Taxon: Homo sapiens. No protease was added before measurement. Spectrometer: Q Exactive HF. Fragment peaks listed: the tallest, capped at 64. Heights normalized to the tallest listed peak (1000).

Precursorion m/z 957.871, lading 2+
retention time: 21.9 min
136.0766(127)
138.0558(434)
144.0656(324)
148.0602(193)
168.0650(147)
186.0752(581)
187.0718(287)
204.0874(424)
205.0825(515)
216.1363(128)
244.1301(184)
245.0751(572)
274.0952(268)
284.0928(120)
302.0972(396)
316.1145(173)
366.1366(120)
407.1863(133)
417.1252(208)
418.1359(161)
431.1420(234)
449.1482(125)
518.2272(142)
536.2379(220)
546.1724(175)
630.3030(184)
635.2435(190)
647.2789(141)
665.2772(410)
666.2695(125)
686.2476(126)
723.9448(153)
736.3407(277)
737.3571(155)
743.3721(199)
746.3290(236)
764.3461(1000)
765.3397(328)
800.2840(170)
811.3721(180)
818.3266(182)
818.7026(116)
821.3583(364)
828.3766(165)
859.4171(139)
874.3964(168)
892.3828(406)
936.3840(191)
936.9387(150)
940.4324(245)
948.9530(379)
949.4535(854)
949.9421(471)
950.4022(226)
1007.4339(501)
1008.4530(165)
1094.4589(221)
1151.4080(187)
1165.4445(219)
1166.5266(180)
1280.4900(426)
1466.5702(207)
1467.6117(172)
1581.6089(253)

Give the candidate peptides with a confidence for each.
KDYEEVGADSADGEDEGE
Confidence in the match: 0.99

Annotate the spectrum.
136.0766 -> immonium Y | 148.0602 -> y(1) | 187.0718 -> y(2)-H2O | 205.0825 -> y(2) | 216.1363 -> a(2) | 244.1301 -> b(2) | 302.0972 -> int(DGE) | 316.1145 -> y(3)-H2O | 407.1863 -> b(3) | 417.1252 -> int(DGED) | 431.1420 -> y(4)-H2O | 449.1482 -> y(4) | 518.2272 -> b(4)-H2O | 536.2379 -> b(4) | 647.2789 -> b(5)-H2O | 665.2772 -> b(5) | 746.3290 -> b(6)-H2O | 764.3461 -> b(6) | 821.3583 -> b(7) | 874.3964 -> b(8)-H2O | 1007.4339 -> b(9) | 1094.4589 -> b(10) | 1151.4080 -> y(12) | 1466.5702 -> b(14) | 1581.6089 -> b(15)

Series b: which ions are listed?
b2, b3, b4, b5, b6, b7, b9, b10, b14 and b15.

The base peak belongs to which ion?
Peak m/z 764.3461 -> b(6): the first 6 residues (KDYEEV), charge 1+.

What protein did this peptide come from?
Tubulin alpha-1C chain (TUBA1C, Q9BQE3), residues 430 to 447.